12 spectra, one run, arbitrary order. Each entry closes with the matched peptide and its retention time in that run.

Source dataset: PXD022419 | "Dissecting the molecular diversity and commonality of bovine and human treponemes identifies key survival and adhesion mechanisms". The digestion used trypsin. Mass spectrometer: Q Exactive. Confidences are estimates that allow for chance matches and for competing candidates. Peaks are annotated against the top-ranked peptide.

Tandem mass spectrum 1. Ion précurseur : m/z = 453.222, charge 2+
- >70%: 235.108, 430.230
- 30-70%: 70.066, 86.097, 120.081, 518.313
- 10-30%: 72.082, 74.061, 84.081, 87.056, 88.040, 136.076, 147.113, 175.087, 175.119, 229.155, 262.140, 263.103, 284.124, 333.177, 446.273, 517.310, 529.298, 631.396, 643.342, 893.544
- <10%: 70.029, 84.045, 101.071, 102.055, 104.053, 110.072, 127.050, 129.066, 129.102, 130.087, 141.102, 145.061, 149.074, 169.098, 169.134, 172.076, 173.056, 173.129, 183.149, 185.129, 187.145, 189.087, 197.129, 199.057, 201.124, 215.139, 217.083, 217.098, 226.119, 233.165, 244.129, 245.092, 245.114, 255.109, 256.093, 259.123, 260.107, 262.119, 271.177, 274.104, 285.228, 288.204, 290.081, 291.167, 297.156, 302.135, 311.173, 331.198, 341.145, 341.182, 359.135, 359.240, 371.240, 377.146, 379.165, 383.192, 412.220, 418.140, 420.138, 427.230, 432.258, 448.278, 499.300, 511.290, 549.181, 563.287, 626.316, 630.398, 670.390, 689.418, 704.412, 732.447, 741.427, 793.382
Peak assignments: 147.113: y1 +K | 262.140: y2 +D | 333.177: y3 +A | 430.230: y4 +P | 529.298: y5 +V | 643.342: y6 +N | 263.103: b2 +DF | 377.146: b3 +N | 129.102: y1-H2O | 130.087: y1-NH3 | 244.129: y2-H2O | 245.114: y2-NH3 | 412.220: y4-H2O | 511.290: y5-H2O | 626.316: y6-NH3 | 245.092: b2-H2O | 359.135: b3-H2O | 88.040: a1 | 235.108: a2 | 141.102: int(PA-CO) | 169.098: int(PA) | 169.134: int(VP-CO) | 197.129: int(VP) | 262.119: int(FN) | 284.124: int(PAD) | 311.173: int(NVP) | 383.192: int(VPAD) | 70.066: Imm-P | 72.082: Imm-V | 84.081: Imm-K-NH3 | 87.056: Imm-N | 120.081: Imm-F
Match: DFNVPADK, confident
Probable co-eluting peptide: GDTLASAIR, charge 2, m/z 452.25; its peaks: 173.056: b2 | 175.119: y1 | 274.104: b3 | 288.204: y2 | 359.240: y3 | 446.273: y4 | 517.310: y5 | 630.398: y6
tR = 34.2 min

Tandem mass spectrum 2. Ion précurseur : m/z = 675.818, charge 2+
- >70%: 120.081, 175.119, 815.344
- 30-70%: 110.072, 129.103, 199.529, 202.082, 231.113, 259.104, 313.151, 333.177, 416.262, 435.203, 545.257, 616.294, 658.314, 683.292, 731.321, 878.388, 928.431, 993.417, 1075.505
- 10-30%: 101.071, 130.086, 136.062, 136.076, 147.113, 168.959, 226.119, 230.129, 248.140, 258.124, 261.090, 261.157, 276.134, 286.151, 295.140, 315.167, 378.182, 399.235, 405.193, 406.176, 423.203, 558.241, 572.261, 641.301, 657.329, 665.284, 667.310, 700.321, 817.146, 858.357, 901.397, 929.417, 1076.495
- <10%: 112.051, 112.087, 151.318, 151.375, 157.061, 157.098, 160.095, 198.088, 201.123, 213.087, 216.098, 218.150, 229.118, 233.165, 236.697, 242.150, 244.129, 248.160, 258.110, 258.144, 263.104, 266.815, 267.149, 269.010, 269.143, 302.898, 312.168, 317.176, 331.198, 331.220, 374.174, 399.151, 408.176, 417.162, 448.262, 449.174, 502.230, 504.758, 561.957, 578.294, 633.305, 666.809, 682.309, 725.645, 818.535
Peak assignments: 147.113: y1 +K | 218.150: y2 +A | 378.182: y3 +C[+57.0215] | 435.203: y4 +G | 572.261: y5 +H | 700.321: y6 +Q | 815.344: y7 +D | 408.176: y7++ | 928.431: y8 +L | 1075.505: y9 +F | 276.134: b2 +QF | 423.203: b3 +F | 129.103: y1-H2O | 130.086: y1-NH3 | 201.123: y2-NH3 | 683.292: y6-NH3 | 258.124: b2-H2O | 405.193: b3-H2O | 406.176: b3-NH3 | 633.305: b5-H2O | 558.241: b9-H2O++ | 101.071: a1 | 248.140: a2 | 666.809: precursor-H2O++ | 667.310: precursor-NH3++ | 110.072: Imm-H | 120.081: Imm-F
Match: QFFLDQHGC[+57.0215]AK, confident
tR = 36.1 min

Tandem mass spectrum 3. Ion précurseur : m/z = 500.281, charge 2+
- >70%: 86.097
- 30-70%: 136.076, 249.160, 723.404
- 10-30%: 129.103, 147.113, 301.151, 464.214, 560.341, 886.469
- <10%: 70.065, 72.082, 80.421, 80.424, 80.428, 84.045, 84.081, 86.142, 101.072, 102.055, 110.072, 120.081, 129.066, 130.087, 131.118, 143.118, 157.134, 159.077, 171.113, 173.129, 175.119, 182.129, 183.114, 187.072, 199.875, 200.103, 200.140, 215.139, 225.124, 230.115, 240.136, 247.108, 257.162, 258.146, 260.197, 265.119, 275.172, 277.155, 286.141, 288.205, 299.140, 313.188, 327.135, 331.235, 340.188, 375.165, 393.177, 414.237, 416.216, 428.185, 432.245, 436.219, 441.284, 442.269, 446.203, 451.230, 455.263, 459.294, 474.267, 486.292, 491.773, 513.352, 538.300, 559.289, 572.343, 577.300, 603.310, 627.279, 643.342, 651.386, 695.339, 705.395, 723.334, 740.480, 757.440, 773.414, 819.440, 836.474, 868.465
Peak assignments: 147.113: y1 +K | 260.197: y2 +L | 331.235: y3 +A | 459.294: y4 +Q | 560.341: y5 +T | 723.404: y6 +Y | 886.469: y7 +Y | 277.155: b2 +IY | 129.103: y1-H2O | 130.087: y1-NH3 | 441.284: y4-H2O | 442.269: y4-NH3 | 705.395: y6-H2O | 868.465: y7-H2O | 723.334: b6-NH3 | 249.160: a2 | 200.103: int(QA) | 230.115: int(TQ) | 247.108: int(YT-H2O) | 265.119: int(YT) | 299.140: int(YY-CO) | 301.151: int(TQA) | 313.188: int(QAL) | 327.135: int(YY) | 375.165: int(YTQ-H2O) | 393.177: int(YTQ) | 414.237: int(TQAL) | 428.185: int(YYT) | 464.214: int(YTQA) | 84.045: Imm-Q-NH3 | 84.081: Imm-K-NH3 | 86.097: Imm-L/I | 101.072: Imm-Q | 136.076: Imm-Y
Match: IYYTQALK, confident
tR = 36.8 min

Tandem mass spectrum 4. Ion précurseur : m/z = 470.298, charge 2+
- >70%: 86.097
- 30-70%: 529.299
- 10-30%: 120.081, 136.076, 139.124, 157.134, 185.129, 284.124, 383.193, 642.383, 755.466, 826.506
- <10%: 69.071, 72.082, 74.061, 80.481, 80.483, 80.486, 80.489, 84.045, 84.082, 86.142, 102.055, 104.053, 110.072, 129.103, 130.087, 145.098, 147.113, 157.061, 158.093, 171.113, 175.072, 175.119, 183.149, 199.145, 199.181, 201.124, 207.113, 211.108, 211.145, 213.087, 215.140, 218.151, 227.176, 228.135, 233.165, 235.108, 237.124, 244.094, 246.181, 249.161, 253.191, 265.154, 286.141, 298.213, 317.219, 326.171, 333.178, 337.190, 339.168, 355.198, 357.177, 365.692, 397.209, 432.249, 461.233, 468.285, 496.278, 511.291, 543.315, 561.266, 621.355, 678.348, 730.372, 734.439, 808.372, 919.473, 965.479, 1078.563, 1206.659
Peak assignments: 147.113: y1 +K | 246.181: y2 +V | 317.219: y3 +A | 432.249: y4 +D | 529.299: y5 +P | 265.154: y5++ | 642.383: y6 +L | 755.466: y7 +L | 826.506: y8 +A | 185.129: b2 +IA | 298.213: b3 +L | 129.103: y1-H2O | 130.087: y1-NH3 | 511.291: y5-H2O | 157.134: a2 | 171.113: int(AV) | 183.149: int(LP-CO) | 199.181: int(LL-CO) | 211.145: int(LP) | 213.087: int(PD) | 227.176: int(LL) | 284.124: int(PDA) | 286.141: int(DAV) | 326.171: int(LPD) | 383.193: int(PDAV) | 397.209: int(LPDA) | 72.082: Imm-V | 84.082: Imm-K-NH3 | 86.097: Imm-L/I
Match: IALLPDAVK, confident
tR = 49.5 min

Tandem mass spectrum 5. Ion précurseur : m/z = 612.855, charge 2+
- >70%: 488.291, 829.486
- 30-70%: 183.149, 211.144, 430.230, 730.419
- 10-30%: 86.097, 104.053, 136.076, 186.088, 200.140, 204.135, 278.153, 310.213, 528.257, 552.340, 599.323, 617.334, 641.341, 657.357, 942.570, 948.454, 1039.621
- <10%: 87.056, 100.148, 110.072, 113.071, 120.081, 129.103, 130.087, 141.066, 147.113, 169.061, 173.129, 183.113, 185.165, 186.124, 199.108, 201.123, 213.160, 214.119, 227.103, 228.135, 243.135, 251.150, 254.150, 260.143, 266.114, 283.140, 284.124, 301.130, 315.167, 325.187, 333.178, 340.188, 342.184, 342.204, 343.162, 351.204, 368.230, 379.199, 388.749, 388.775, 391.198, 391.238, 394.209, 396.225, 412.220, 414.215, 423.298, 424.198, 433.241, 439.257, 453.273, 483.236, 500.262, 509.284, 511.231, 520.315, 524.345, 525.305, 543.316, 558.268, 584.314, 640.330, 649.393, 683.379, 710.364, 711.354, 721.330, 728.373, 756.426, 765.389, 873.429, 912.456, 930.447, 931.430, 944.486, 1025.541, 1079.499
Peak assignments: 147.113: y1 +K | 278.153: y2 +M | 391.238: y3 +I | 488.291: y4 +P | 617.334: y5 +E | 730.419: y6 +L | 829.486: y7 +V | 942.570: y8 +I | 1039.621: y9 +P | 520.315: y9++ | 186.088: b2 +AN | 283.140: b3 +P | 396.225: b4 +I | 129.103: y1-H2O | 130.087: y1-NH3 | 260.143: y2-H2O | 599.323: y5-H2O | 169.061: b2-NH3 | 266.114: b3-NH3 | 379.199: b4-NH3 | 368.230: a4 | 183.149: int(PI-CO) | 185.165: int(IV-CO) | 199.108: int(EP-CO) | 211.144: int(PI) | 213.160: int(IV) | 227.103: int(EP) | 243.135: int(LE) | 310.213: int(PIV) | 325.187: int(NPI) | 340.188: int(LEP) | 342.184: int(PIM) | 342.204: int(VLE) | 423.298: int(PIVL) | 439.257: int(VLEP) | 453.273: int(LEPI) | 552.340: int(PIVLE) | 649.393: int(PIVLEP) | 86.097: Imm-L/I | 87.056: Imm-N | 104.053: Imm-M
Match: ANPIVLEPIMK, confident
Probable co-eluting peptide: NLYHLSYGMVNLPEGK, charge 3, m/z 612.31; its peaks: 204.135: y2 | 228.135: b2 | 333.178: y3 | 391.198: b3 | 430.230: y4 | 528.257: b4 | 543.316: y5 | 641.341: b5 | 657.357: y6 | 728.373: b6 | 756.426: y7 | 944.486: y9 | 948.454: b8 | 1079.499: b9
tR = 54.2 min

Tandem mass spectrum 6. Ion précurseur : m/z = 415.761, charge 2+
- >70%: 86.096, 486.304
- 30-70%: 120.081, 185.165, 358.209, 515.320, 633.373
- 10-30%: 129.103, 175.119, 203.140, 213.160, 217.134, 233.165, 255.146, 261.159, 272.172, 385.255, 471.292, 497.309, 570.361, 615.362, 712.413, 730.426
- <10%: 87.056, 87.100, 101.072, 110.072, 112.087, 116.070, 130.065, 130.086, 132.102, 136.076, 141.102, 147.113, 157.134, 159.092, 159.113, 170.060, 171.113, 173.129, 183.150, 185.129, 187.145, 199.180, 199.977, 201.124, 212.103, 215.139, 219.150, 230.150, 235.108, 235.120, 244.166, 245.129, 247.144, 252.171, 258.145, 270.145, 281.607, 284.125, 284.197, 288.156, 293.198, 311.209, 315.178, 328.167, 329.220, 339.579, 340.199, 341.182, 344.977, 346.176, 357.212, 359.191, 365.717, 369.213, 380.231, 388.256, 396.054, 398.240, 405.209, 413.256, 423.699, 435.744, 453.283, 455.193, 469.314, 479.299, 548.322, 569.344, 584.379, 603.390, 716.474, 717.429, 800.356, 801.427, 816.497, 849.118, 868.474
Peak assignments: 147.113: y1 +K | 358.209: y3 +PN | 471.292: y4 +L | 717.429: y6 +FV | 261.159: b2 +LF | 570.361: b5 +VLP | 129.103: y1-H2O | 130.086: y1-NH3 | 340.199: y3-H2O | 341.182: y3-NH3 | 453.283: y4-H2O | 233.165: a2 | 86.096: Imm-L/I | 87.056: Imm-N | 120.081: Imm-F | 87.100: Imm-L/I isotope
Match: LFVLPNK, confident
Probable co-eluting peptide: KTVSVPFTIPR, charge 3, m/z 415.58; its peaks: 175.119: y1 | 230.150: b2 | 272.172: y2 | 329.220: b3 | 385.255: y3 | 486.304: y4 | 515.320: b5 | 633.373: y5 | 730.426: y6
tR = 45.1 min

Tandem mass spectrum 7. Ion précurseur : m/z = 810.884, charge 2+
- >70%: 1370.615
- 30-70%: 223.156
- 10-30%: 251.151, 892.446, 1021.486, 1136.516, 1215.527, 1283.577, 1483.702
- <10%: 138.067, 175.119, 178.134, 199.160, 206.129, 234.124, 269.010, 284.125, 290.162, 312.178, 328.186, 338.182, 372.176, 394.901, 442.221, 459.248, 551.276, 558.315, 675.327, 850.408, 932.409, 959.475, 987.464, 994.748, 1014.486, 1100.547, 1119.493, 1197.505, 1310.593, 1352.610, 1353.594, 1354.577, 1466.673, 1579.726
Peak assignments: 175.119: y1 +R | 312.178: y2 +H | 459.248: y3 +F | 558.315: y4 +V | 892.446: y7 +GNY | 1021.486: y8 +E | 1136.516: y9 +D | 1283.577: y10 +F | 1370.615: y11 +S | 1483.702: y12 +I | 251.151: b2 +HI | 338.182: b3 +S | 442.221: y3-NH3 | 1119.493: y9-NH3 | 1352.610: y11-H2O | 1353.594: y11-NH3 | 1466.673: y12-NH3 | 223.156: a2
Match: HISFDEGNYVFHR, confident
tR = 43.4 min

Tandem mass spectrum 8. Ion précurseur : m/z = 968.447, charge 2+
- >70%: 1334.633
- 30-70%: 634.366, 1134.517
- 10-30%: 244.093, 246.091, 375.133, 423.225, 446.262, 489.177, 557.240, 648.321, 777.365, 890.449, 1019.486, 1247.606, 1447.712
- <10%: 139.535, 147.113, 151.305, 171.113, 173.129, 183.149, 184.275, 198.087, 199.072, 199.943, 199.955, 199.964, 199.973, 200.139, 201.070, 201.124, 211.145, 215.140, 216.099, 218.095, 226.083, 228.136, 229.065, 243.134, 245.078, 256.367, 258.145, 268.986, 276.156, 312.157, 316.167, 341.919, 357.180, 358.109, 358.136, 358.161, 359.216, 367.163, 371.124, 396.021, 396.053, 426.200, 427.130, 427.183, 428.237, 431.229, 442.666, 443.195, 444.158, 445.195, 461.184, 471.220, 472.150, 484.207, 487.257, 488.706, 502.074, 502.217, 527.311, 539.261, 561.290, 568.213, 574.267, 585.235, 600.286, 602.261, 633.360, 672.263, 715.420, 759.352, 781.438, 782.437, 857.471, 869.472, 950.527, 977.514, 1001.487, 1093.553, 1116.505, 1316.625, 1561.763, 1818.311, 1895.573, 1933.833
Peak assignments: 147.113: y1 +K | 276.156: y2 +E | 446.262: y4 +GL | 561.290: y5 +D | 648.321: y6 +S | 777.365: y7 +E | 890.449: y8 +I | 1019.486: y9 +E | 1134.517: y10 +D | 1247.606: y11 +L | 1334.633: y12 +S | 1447.712: y13 +I | 1561.763: y14 +N | 246.091: b2 +MN | 375.133: b3 +E | 489.177: b4 +N | 602.261: b5 +I | 258.145: y2-H2O | 759.352: y7-H2O | 1001.487: y9-H2O | 1116.505: y10-H2O | 1316.625: y12-H2O | 229.065: b2-NH3 | 358.109: b3-NH3 | 472.150: b4-NH3 | 585.235: b5-NH3 | 672.263: b6-NH3 | 218.095: a2 | 461.184: a4 | 574.267: a5 | 171.113: int(GL) | 173.129: int(IS-CO) | 200.139: int(NI-CO) | 201.124: int(IS) | 215.140: int(EI-CO) | 216.099: int(NE-CO) | 226.083: int(NE-H2O) | 228.136: int(NI) | 243.134: int(EI) | 244.093: int(NE) | 245.078: int(DE) | 357.180: int(ENI) | 358.136: int(NEN) | 358.161: int(LDE) | 445.195: int(SLDE) | 471.220: int(NENI)
Match: MNENISLDEIESDGLEK, confident
tR = 58.2 min

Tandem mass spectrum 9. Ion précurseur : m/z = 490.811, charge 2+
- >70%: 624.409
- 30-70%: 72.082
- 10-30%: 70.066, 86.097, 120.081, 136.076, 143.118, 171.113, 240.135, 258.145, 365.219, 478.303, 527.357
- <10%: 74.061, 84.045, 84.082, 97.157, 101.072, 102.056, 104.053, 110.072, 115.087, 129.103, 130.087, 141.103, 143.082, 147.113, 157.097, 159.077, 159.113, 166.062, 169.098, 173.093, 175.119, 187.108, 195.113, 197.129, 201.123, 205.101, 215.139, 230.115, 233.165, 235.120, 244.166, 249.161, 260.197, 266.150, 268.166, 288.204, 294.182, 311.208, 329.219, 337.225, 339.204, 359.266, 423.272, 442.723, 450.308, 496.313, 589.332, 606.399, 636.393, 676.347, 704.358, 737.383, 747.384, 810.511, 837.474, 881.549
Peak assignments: 147.113: y1 +K | 260.197: y2 +L | 359.266: y3 +V | 527.357: y5 +PA | 624.409: y6 +P | 810.511: y8 +SV | 881.549: y9 +A | 171.113: b2 +VA | 258.145: b3 +S | 129.103: y1-H2O | 130.087: y1-NH3 | 240.135: b3-H2O | 339.204: b4-H2O | 143.118: a2 | 141.103: int(PA-CO) | 159.077: int(AS) | 159.113: int(SV-CO) | 169.098: int(PA) | 187.108: int(SV) | 195.113: int(PP) | 197.129: int(VP) | 266.150: int(PPA) | 268.166: int(PAV) | 294.182: int(VPP) | 365.219: int(VPPA) | 478.303: int(PPAVL) | 70.066: Imm-P | 72.082: Imm-V | 84.082: Imm-K-NH3 | 86.097: Imm-L/I
Match: VASVPPAVLK, confident
tR = 38.3 min

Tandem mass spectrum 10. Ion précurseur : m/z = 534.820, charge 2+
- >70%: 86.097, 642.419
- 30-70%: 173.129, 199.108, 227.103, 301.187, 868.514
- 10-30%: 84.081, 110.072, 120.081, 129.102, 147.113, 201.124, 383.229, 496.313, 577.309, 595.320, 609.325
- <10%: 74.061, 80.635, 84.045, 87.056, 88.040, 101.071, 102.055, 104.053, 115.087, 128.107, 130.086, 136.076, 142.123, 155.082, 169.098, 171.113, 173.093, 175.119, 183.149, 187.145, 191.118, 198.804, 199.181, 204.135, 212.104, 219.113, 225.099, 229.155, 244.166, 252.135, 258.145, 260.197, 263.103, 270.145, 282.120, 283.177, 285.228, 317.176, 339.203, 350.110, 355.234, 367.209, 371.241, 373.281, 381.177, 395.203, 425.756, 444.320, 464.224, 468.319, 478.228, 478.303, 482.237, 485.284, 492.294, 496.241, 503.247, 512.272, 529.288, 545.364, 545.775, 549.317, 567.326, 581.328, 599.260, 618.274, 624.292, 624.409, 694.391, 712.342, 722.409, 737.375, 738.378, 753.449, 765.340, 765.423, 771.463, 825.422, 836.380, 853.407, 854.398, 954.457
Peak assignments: 147.113: y1 +K | 260.197: y2 +L | 373.281: y3 +L | 444.320: y4 +A | 545.364: y5 +T | 642.419: y6 +P | 771.463: y7 +E | 868.514: y8 +P | 201.124: b2 +SL | 129.102: y1-H2O | 130.086: y1-NH3 | 624.409: y6-H2O | 753.449: y7-H2O | 425.756: y8-H2O++ | 173.129: a2 | 252.135: int(PTA-H2O) | 270.145: int(PTA) | 383.229: int(PTAL) | 496.241: int(PEPTA) | 496.313: int(PTALL) | 609.325: int(PEPTAL) | 74.061: Imm-T | 84.045: Imm-E-H2O | 84.081: Imm-K-NH3 | 86.097: Imm-L/I | 102.055: Imm-E
Match: SLPEPTALLK, confident
Probable co-eluting peptide: SHGLSIVAAFDSDPGK, charge 3, m/z 534.27; its peaks: 204.135: y2 | 225.099: b2 | 282.120: b3 | 301.187: y3 | 395.203: b4 | 482.237: b5 | 503.247: y5 | 595.320: b6 | 618.274: y6 | 694.391: b7 | 765.340: y7 | 765.423: b8 | 836.380: y8
tR = 51.3 min

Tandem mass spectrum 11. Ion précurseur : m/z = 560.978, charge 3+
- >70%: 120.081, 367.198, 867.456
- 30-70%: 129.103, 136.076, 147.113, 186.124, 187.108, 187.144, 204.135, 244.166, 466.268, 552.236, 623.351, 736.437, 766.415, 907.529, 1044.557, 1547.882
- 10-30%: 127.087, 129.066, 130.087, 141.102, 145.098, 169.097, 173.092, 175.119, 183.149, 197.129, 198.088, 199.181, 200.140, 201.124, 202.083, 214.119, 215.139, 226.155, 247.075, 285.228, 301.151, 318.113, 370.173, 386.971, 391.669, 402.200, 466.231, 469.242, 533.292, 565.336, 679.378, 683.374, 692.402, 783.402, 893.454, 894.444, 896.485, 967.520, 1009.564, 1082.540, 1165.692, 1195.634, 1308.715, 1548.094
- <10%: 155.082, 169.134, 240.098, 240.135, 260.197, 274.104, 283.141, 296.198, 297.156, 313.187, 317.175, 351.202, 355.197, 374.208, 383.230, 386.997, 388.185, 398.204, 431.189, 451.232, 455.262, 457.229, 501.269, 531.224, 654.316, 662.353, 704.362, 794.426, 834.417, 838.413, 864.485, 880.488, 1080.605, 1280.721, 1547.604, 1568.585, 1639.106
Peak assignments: 147.113: y1 +K | 204.135: y2 +G | 367.198: y3 +Y | 466.268: y4 +V | 565.336: y5 +V | 679.378: y6 +N | 766.415: y7 +S | 867.456: y8 +T | 173.092: b2 +AT | 301.151: b3 +Q | 388.185: b4 +S | 129.103: y1-H2O | 130.087: y1-NH3 | 186.124: y2-H2O | 187.108: y2-NH3 | 662.353: y6-NH3 | 155.082: b2-H2O | 283.141: b3-H2O | 370.173: b4-H2O | 469.242: b5-H2O | 683.374: b7-H2O | 145.098: a2 | 313.187: int(NVV) | 402.200: int(TSNV) | 136.076: Imm-Y
Match: ATQSVLTITSNVVYGK, confident
tR = 57.1 min

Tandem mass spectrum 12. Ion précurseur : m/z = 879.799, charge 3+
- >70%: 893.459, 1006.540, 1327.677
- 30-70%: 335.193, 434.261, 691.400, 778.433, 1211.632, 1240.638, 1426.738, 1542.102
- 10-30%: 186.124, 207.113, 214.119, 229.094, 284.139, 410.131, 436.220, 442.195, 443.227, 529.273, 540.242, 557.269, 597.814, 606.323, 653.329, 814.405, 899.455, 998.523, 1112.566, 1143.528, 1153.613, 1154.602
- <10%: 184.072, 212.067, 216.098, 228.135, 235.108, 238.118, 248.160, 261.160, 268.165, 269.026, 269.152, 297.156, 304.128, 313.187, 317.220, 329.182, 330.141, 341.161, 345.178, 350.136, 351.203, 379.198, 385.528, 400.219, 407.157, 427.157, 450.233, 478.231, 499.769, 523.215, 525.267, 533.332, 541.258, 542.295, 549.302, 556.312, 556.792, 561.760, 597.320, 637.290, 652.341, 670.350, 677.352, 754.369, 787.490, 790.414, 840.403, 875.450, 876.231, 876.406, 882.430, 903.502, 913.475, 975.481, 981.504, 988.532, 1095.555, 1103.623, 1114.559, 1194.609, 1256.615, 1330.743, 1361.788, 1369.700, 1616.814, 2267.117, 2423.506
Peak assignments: 248.160: y2 +TK | 335.193: y3 +S | 434.261: y4 +V | 533.332: y5 +V | 691.400: y7 +GT | 778.433: y8 +S | 893.459: y9 +D | 1006.540: y10 +I | 1153.613: y11 +F | 1240.638: y12 +S | 1327.677: y13 +S | 1426.738: y14 +V | 229.094: b2 +NN | 330.141: b3 +T | 557.269: b6 +GGI | 670.350: b7 +I | 899.455: b10 +TGA | 998.523: b11 +V | 1112.566: b12 +N | 1211.632: b13 +V | 875.450: y9-H2O | 988.532: y10-H2O | 212.067: b2-NH3 | 427.157: b5-NH3 | 540.242: b6-NH3 | 652.341: b7-H2O | 653.329: b7-NH3 | 754.369: b8-NH3 | 882.430: b10-NH3 | 981.504: b11-NH3 | 1095.555: b12-NH3 | 1194.609: b13-NH3 | 529.273: a6 | 186.124: int(VN-CO) | 214.119: int(VN) | 216.098: int(NT) | 228.135: int(GGI) | 261.160: int(FI) | 313.187: int(VNV) | 329.182: int(TGGI) | 345.178: int(SGTV) | 400.219: int(NVVS)
Match: NNTGGIITGAVNVVSSFIDSGTVVSTK, confident
Probable co-eluting peptide: YADGVGPWIYM[+15.9949]LIDDVHSSADAVK, charge 3, m/z 880.09; its peaks: 235.108: b2 | 317.220: y3 | 350.136: b3 | 407.157: b4 | 677.352: y7 | 814.405: y8 | 913.475: y9 | 1143.528: y11 | 1256.615: y12 | 1369.700: y13
tR = 88.6 min